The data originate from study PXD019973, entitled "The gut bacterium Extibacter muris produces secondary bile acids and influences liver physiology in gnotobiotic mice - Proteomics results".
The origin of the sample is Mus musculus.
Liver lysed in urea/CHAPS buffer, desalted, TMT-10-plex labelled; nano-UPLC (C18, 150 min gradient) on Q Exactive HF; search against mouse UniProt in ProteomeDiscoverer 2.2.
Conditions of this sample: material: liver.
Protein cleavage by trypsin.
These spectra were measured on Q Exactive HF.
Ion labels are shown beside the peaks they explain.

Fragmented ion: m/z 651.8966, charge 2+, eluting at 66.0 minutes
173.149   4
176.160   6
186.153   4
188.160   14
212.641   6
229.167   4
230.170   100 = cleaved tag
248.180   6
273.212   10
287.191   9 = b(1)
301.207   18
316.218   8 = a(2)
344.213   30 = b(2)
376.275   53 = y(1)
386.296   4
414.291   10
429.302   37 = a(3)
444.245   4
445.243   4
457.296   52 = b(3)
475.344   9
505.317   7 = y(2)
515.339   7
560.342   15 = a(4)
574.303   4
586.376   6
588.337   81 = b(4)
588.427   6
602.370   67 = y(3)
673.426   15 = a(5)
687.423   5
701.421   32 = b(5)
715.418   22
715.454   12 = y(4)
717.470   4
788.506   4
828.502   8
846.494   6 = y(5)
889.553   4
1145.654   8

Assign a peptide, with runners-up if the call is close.
(+229.16)-GGIMLPEK(+229.16), probability 99%

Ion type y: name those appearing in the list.
y1, y2, y3, y4 and y5.

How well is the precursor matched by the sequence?
We calculate m/z 651.8964, so the error is +0.3 ppm.

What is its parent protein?
10 kDa heat shock protein, mitochondrial (Hspe1, Q64433), residues 29 to 36 (shared; other genes: 1).